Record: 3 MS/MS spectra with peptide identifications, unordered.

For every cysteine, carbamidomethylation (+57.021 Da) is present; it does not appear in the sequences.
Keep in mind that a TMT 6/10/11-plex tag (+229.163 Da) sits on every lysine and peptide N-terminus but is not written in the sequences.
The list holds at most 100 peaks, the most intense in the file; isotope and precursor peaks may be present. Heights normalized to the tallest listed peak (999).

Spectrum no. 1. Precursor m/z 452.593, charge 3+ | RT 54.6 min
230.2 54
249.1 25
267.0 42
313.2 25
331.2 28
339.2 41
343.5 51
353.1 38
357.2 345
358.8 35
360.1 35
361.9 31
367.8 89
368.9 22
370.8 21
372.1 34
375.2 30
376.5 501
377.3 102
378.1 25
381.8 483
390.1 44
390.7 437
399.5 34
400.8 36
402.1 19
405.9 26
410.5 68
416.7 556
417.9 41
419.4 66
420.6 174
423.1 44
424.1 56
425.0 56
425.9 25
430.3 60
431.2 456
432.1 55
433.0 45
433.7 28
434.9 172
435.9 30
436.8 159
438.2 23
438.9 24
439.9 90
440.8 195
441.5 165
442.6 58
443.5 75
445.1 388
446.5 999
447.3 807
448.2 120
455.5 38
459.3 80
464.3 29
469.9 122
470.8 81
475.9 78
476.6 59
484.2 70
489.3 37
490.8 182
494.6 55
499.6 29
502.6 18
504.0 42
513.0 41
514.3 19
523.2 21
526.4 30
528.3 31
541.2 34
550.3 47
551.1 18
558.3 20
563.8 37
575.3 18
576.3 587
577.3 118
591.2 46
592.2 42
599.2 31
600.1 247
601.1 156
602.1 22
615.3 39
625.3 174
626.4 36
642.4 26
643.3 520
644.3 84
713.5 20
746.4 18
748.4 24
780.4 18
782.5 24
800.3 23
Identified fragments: {"376.5": "y1 +K", "576.3": "y3 +EA", "713.5": "y4 +H", "357.2": "y4(2+)", "459.3": "b3 +AAS", "643.3": "b5 +PS", "780.4": "b6 +H", "390.7": "b6(2+)", "490.8": "b8(2+) +EA", "625.3": "b5-H2O", "381.8": "b6-H2O(2+)", "431.2": "a3", "577.3": "y3 13C", "626.4": "b5-H2O 13C", "644.3": "b5 13C"}
Top candidate: AASPSHEAK (firm, 99%)

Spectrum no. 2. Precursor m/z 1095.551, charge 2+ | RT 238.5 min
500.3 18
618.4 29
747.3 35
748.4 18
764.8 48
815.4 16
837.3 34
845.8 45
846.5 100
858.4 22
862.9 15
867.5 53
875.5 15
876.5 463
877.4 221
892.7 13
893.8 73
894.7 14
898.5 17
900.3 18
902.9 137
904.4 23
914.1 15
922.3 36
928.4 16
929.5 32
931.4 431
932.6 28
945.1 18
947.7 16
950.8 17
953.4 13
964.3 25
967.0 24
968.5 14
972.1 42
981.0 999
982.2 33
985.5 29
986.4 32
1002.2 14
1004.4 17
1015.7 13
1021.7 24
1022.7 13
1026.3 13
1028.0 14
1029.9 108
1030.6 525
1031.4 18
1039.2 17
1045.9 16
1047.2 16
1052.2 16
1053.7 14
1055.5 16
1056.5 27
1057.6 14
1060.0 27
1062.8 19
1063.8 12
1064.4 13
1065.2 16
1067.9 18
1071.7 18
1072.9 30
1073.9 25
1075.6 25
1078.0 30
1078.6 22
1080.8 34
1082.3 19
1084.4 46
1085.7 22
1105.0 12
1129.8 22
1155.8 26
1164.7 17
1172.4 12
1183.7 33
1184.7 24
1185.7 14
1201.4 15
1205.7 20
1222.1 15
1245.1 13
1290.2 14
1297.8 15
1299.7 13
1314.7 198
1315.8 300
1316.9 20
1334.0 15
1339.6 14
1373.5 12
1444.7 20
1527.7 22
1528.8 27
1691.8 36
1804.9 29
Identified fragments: {"1314.7": "y12", "618.4": "b4", "747.3": "b5 +E", "876.5": "b6 +E", "1527.7": "b12", "858.4": "b6-H2O", "748.4": "b5 13C", "877.4": "b6 13C"}
Top candidate: SATEEEPPNDDLYLGVVL (good, 85%)

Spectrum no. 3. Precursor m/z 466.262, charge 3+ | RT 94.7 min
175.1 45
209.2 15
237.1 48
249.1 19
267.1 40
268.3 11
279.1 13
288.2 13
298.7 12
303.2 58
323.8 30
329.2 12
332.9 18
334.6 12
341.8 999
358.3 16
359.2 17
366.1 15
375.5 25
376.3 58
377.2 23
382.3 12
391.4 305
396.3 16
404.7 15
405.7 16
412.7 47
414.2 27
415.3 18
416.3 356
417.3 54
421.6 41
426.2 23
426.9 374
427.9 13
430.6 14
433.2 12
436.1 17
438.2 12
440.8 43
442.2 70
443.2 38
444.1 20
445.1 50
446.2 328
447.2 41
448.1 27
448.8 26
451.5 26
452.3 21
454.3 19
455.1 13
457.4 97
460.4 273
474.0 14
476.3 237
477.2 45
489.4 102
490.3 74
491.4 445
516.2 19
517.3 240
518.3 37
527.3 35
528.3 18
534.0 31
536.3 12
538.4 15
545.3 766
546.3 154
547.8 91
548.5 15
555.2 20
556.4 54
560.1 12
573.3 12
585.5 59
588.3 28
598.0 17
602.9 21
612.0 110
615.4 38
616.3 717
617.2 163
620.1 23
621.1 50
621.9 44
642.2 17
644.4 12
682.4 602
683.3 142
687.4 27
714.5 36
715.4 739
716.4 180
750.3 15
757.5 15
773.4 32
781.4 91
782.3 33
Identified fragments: {"175.1": "y1 +R", "416.3": "y3 +IQ", "545.3": "y4 +E", "682.4": "y5 +H", "341.8": "y5(2+)", "781.4": "y6 +V", "391.4": "y6(2+)", "440.8": "y7(2+) +V", "476.3": "y8(2+) +A", "534.0": "y9(2+) +D", "446.2": "b2 +TD", "517.3": "b3 +A", "616.3": "b4 +V", "715.4": "b5 +V", "426.9": "b6(2+) +H", "491.4": "b7(2+) +E", "547.8": "b8(2+) +I", "612.0": "b9(2+) +Q", "527.3": "y4-H2O", "489.4": "a3", "460.4": "p-H2O(3+)", "417.3": "y3 13C", "447.2": "b2 13C", "518.3": "b3 13C", "546.3": "y4 13C", "617.2": "b4 13C", "683.3": "y5 13C", "716.4": "b5 13C", "782.3": "y6 13C"}
Top candidate: TDAVVHEIQR (firm, 99%)

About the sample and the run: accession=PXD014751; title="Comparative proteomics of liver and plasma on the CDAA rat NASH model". Organism: Rattus norvegicus. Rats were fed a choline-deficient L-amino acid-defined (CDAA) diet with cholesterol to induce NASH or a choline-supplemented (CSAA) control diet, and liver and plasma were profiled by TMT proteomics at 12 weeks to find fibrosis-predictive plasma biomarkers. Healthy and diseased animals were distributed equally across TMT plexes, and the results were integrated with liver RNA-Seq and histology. The sample: strain: Han Wistar (RjHan:WI); time: 12 weeks on diet; diet: CDAA and CSAA animals mixed in one TMT plex. The peptides come from proteins digested with trypsin. Acquired on Orbitrap Fusion Lumos with CID. MS2 resolution: low (0.5 m/z tolerance).